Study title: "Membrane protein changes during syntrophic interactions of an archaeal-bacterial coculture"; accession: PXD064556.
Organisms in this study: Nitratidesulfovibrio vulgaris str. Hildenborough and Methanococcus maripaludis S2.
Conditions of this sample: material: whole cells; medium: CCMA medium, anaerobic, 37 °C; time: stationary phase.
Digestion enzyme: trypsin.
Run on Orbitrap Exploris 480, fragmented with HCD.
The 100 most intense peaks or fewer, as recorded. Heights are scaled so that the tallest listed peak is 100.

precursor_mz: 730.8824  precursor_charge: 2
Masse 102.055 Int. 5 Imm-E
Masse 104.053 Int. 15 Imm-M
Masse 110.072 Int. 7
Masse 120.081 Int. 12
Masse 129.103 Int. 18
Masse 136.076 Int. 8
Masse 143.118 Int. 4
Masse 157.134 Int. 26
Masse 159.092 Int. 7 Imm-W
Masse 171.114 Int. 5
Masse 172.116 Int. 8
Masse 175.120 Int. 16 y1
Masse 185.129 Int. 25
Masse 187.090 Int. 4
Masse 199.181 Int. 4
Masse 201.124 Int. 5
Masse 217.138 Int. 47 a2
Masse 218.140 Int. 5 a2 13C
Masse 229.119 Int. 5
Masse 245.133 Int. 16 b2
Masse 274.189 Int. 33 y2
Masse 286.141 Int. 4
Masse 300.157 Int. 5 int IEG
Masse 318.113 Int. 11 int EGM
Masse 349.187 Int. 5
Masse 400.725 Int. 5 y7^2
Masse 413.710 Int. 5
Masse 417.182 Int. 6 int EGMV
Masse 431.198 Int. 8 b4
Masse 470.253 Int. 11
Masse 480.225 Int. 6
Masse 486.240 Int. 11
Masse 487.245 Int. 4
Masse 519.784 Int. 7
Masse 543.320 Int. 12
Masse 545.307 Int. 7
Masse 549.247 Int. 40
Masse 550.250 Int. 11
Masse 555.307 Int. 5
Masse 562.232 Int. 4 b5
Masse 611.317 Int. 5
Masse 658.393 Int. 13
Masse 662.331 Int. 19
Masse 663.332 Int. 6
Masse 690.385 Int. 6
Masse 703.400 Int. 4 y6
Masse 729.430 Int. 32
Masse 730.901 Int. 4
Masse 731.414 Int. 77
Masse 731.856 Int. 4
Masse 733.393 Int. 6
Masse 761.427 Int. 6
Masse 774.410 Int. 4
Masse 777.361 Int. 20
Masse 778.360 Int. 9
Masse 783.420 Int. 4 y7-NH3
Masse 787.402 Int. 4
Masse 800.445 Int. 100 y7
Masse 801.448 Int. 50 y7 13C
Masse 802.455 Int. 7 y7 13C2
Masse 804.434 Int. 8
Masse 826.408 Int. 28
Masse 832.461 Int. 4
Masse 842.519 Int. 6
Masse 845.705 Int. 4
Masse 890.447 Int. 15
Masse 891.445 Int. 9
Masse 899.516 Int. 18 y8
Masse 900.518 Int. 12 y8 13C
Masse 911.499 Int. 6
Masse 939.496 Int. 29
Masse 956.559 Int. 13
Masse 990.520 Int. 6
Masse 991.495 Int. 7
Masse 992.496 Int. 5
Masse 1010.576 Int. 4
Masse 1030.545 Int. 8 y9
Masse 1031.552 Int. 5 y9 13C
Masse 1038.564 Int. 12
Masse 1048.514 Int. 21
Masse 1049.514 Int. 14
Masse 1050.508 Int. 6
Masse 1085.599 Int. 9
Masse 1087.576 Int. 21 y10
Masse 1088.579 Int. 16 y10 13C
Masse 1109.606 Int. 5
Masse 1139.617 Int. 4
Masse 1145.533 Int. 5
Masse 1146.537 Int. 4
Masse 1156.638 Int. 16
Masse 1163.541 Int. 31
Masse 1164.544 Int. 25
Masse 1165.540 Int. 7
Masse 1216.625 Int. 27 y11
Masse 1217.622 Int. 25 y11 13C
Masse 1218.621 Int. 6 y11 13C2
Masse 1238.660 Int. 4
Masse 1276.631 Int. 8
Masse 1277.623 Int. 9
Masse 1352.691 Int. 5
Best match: MIEGMVPAAWTVR
Est. probability: 90%
Alternative assignments: -
Modified residues: none
Monoisotopic mass: 1459.7316 Da
Precursor mass error: +12.8 ppm
Matched intensity: 38%
Bond coverage: 8 of 12
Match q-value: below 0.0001
From protein: Transferase (DVU_0348, Q72F66)
Location: 176-188
Precursor neutral mass: 1459.750 Da
Order not fixed by the main ion series: M1-I2, A8-T11